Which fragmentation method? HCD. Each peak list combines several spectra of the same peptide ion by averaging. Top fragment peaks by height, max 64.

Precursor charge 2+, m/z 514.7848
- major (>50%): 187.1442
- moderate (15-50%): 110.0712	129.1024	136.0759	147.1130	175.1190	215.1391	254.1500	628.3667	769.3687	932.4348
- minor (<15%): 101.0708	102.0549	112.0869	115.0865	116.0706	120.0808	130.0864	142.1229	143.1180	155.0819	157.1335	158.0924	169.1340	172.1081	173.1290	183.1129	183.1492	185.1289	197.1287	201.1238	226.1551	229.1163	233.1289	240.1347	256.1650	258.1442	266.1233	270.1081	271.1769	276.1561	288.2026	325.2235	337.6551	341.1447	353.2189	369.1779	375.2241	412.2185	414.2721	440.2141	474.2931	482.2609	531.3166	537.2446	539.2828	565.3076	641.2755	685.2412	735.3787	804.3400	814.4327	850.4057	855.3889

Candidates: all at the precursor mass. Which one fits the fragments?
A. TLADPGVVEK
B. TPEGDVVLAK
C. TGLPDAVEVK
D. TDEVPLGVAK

A. In terms of matched b and y ions, the counts are 8 for A, 1 for B, 3 for C and 1 for D.

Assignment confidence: 0.99
Peak labels: 147.1130 (y1), 276.1561 (y2), 375.2241 (y3), 474.2931 (y4), 531.3166 (y5), 628.3667 (y6), 814.4327 (y8), 215.1391 (b2), 129.1024 (y1-H2O), 130.0864 (y1-NH3), 258.1442 (y2-H2O), 197.1287 (b2-H2O), 187.1442 (a2), 254.1500 (PGV internal), 256.1650 (GVV internal), 270.1081 (DPG internal), 341.1447 (ADPG internal), 353.2189 (PGVV internal), 369.1779 (DPGV internal), 482.2609 (PGVVE internal), 102.0549 (imm E)